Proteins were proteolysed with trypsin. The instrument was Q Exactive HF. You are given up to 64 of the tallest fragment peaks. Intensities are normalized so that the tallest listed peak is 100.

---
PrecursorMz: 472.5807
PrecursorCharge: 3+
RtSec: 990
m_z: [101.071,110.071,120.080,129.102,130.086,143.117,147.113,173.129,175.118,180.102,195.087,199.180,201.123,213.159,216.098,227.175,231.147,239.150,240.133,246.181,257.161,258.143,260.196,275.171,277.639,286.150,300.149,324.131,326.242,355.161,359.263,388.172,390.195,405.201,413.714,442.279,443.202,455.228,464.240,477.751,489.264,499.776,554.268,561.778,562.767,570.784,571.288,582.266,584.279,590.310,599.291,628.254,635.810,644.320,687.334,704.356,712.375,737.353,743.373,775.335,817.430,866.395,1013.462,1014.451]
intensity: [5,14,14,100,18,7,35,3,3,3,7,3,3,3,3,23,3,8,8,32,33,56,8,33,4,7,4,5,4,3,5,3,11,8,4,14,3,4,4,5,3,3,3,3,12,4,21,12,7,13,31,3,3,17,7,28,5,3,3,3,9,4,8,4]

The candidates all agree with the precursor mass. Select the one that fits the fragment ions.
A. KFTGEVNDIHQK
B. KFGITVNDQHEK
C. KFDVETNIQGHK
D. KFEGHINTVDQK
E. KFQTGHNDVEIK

Selected: D, KFEGHINTVDQK. b and y ions that find a matching peak: 5 for A, 3 for B, 3 for C, 16 for D and 4 for E.

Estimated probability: 0.99
Peak labels: {"imm Q": 101.07, "imm H": 110.07, "imm F": 120.08, "y1-H2O": 129.10, "y1-NH3": 130.09, "y1": 147.11, "int(TV-CO)": 173.13, "int(GH)": 195.09, "int(TV)": 201.12, "int(NT)": 216.10, "y2-H2O": 257.16, "y2-NH3": 258.14, "y2": 275.17, "b5++": 300.15, "int(EGH)": 324.13, "y3": 390.20, "b7-NH3++": 405.20, "b7++": 413.71, "b8-H2O++": 455.23, "b8++": 464.24, "y8++": 477.75, "y4": 489.26, "y10-H2O++": 561.78, "b10-NH3++": 562.77, "y10++": 570.78, "b10++": 571.29, "b5-NH3": 582.27, "y5": 590.31, "b5": 599.29, "y11-NH3++": 635.81, "y11++": 644.32, "y6-NH3": 687.33, "y6": 704.36, "b6": 712.38, "y7": 817.43}